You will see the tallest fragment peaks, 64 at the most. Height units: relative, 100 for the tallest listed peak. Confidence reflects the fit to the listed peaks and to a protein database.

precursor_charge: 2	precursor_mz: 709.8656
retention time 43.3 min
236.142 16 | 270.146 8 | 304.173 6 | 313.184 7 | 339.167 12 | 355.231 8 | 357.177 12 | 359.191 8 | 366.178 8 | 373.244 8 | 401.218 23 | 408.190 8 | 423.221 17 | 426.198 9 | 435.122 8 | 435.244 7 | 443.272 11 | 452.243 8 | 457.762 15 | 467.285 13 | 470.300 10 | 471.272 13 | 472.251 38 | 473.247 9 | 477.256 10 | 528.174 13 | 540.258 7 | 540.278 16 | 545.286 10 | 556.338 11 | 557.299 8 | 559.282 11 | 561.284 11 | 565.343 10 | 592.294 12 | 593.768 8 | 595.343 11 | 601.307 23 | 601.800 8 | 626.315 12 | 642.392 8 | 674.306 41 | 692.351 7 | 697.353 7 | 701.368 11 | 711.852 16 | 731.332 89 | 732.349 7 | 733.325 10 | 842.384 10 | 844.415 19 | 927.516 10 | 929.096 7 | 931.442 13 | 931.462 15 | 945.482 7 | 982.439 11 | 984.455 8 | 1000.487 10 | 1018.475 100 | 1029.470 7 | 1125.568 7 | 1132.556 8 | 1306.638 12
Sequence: LSSLSSLGDSAPER (99%)
PTMs: none
Precursor error: +8.3 ppm
Protein: Rho guanine nucleotide exchange factor 11 (ARHGEF11, O15085)
Protein positions: 12-25
Peak labels:
236.142 16 [none] | 270.146 8 [b3-H2O] | 304.173 6 [none] | 313.184 7 [none] | 339.167 12 [none] | 355.231 8 [none] | 357.177 12 [none] | 359.191 8 [none] | 366.178 8 [none] | 373.244 8 [none] | 401.218 23 [y3] | 408.190 8 [none] | 423.221 17 [none] | 426.198 9 [none] | 435.122 8 [none] | 435.244 7 [none] | 443.272 11 [none] | 452.243 8 [none] | 457.762 15 [none] | 467.285 13 [none] | 470.300 10 [none] | 471.272 13 [none] | 472.251 38 [y4] | 473.247 9 [none] | 477.256 10 [none] | 528.174 13 [none] | 540.258 7 [none] | 540.278 16 [none] | 545.286 10 [none] | 556.338 11 [none] | 557.299 8 [b6-H2O] | 559.282 11 [y5] | 561.284 11 [none] | 565.343 10 [none] | 592.294 12 [none] | 593.768 8 [none] | 595.343 11 [none] | 601.307 23 [none] | 601.800 8 [none] | 626.315 12 [none] | 642.392 8 [none] | 674.306 41 [y6] | 692.351 7 [none] | 697.353 7 [none] | 701.368 11 [none] | 711.852 16 [none] | 731.332 89 [y7] | 732.349 7 [none] | 733.325 10 [none] | 842.384 10 [none] | 844.415 19 [y8] | 927.516 10 [none] | 929.096 7 [none] | 931.442 13 [y9] | 931.462 15 [none] | 945.482 7 [none] | 982.439 11 [none] | 984.455 8 [none] | 1000.487 10 [b11-H2O] | 1018.475 100 [y10] | 1029.470 7 [none] | 1125.568 7 [none] | 1132.556 8 [none] | 1306.638 12 [none]

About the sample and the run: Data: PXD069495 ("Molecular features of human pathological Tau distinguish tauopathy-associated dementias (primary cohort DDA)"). Derived from Homo sapiens. Recorded for this sample: material: cerebral cortex; clinical group: chronic traumatic encephalopathy; extract: sarkosyl-insoluble fraction. Protease for the digest: trypsin. Run on timsTOF Pro.